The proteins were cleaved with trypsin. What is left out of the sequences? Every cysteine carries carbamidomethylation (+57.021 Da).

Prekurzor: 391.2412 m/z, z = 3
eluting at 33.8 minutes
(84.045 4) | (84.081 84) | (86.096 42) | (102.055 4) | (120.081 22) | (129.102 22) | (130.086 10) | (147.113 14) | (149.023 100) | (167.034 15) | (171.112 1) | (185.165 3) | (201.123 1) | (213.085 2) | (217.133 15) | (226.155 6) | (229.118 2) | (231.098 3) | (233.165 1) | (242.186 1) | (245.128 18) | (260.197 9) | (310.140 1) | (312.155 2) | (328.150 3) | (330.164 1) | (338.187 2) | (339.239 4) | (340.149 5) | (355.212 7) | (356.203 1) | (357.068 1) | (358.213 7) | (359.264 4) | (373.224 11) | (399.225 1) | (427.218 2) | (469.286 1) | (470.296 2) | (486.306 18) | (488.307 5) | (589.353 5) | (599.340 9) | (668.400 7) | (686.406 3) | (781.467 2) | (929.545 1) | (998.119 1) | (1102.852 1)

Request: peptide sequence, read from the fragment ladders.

For precursor m/z 391.2412 and charge 3+: neutral mass 1170.702 Da.

y ions read from the C-terminal end; the starting point is water plus a proton (19.018):
y1 147.113: +128.095 = K
y2 260.197: +113.084 = L/I
y3 359.264: +99.067 = V
y4 488.307: +129.043 = E
y5 589.353: +101.046 = T
y6 686.406: +97.053 = P
End of the y ladder to MH+: 485.30 = a gap, not read here

The b series is read from the N-terminus and starts from a proton (1.007):
b2 226.155: +225.148 = a gap that fits K + P (order open)
b3 373.224: +147.069 = F
b4 486.306: +113.082 = L/I

Putting the steps together: (225.148 Da)FLPTEVLK. This is not a full sequence. I and L are not distinguished.

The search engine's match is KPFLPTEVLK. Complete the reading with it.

The gap of 225.148 is KP, calculated 225.148.
Its calculated mass is 1170.701 Da, and the precursor gives 1170.702.

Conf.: confident
Peak labels:
ion	m/z
immonium E-H2O	84.045
immonium K-NH3	84.081
immonium L/I	86.096
immonium E	102.055
immonium F	120.081
y1-H2O	129.102
y1-NH3	130.086
y1	147.113
b2	226.155
y2-H2O	242.186
y2	260.197
internal PTE-H2O	310.140
internal TEV-H2O	312.155
internal PTE	328.150
internal TEV	330.164
b3-H2O	355.212
internal PFL	358.213
y3	359.264
b3	373.224
internal PTEV	427.218
b4-NH3	469.286
y4-H2O	470.296
b4	486.306
y4	488.307
y5	589.353
y6-H2O	668.400
y6	686.406